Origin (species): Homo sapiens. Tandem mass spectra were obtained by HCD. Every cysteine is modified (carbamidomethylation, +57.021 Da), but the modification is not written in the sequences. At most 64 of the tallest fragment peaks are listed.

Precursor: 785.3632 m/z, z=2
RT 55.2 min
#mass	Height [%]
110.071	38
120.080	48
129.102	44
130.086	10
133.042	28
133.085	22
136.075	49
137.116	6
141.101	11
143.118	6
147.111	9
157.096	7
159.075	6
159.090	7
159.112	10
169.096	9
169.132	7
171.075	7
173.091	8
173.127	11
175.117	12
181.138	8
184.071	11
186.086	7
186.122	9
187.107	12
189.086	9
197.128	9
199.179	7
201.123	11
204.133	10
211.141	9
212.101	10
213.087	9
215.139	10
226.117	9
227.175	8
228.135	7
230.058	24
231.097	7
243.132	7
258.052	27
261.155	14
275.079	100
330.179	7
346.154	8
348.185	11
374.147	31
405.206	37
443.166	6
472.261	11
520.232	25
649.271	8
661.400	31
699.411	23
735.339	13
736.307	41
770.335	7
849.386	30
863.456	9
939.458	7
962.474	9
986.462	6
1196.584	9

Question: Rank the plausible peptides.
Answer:
#1 CNVSFLLSEDGSGKG - confident, 99%

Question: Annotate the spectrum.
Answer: 204.133 -> y2 | 261.155 -> y3 | 348.185 -> y4 | 405.206 -> y5 | 520.232 -> y6 | 649.271 -> y7 | 736.307 -> y8 | 849.386 -> y9 | 962.474 -> y10 | 275.079 -> b2 | 374.147 -> b3 | 186.122 -> y2-H2O | 187.107 -> y2-NH3 | 330.179 -> y4-H2O | 258.052 -> b2-NH3 | 443.166 -> b4-H2O | 133.042 -> a1 | 346.154 -> a3 | 173.127 -> internal-LS-CO | 199.179 -> internal-LL-CO | 201.123 -> internal-LS | 227.175 -> internal-LL | 120.080 -> Imm-F

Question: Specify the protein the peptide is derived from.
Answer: Hexokinase-1 (HK1, P19367), residues 886 to 900.